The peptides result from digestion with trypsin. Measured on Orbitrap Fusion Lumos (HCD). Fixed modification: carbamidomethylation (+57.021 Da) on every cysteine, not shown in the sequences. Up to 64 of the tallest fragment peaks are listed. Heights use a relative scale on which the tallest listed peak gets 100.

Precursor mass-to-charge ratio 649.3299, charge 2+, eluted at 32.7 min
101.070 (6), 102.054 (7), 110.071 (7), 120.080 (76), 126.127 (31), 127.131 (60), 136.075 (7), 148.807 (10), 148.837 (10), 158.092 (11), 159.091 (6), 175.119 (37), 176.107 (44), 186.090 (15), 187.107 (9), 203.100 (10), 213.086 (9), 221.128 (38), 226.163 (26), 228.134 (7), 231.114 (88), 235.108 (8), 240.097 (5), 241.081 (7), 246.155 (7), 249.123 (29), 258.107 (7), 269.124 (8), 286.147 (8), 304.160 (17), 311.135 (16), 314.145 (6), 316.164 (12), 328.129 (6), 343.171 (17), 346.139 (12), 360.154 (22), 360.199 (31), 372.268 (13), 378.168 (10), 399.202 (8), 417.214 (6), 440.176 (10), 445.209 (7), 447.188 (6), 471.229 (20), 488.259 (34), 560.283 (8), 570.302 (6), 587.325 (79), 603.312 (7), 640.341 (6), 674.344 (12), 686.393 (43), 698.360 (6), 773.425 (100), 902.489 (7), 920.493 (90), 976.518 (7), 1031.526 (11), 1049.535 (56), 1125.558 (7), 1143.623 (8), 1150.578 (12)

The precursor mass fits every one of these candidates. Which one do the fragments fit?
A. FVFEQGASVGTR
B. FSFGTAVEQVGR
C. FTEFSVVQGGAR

The peptide is FTEFSVVQGGAR (C). Matched b and y ion counts: 2 for A, 3 for B and 12 for C.

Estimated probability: 99%
Peak annotations:
101.070,imm(Q)
102.054,imm(E)
120.080,imm(F)
158.092,y_1-NH3
175.119,y_1
187.107,int(SV)
221.128,a_2
228.134,int(VQ)
231.114,b_2-H2O
235.108,int(FS)
246.155,y_2
249.123,b_2
286.147,y_3-NH3
314.145,int(QGGA)
343.171,y_4-NH3
360.154,b_3-H2O
360.199,y_4
378.168,b_3
471.229,y_5-NH3
488.259,y_5
570.302,y_6-NH3
587.325,y_6
686.393,y_7
773.425,y_8
902.489,y_9-H2O
920.493,y_9
1031.526,y_10-H2O
1049.535,y_10
1150.578,y_11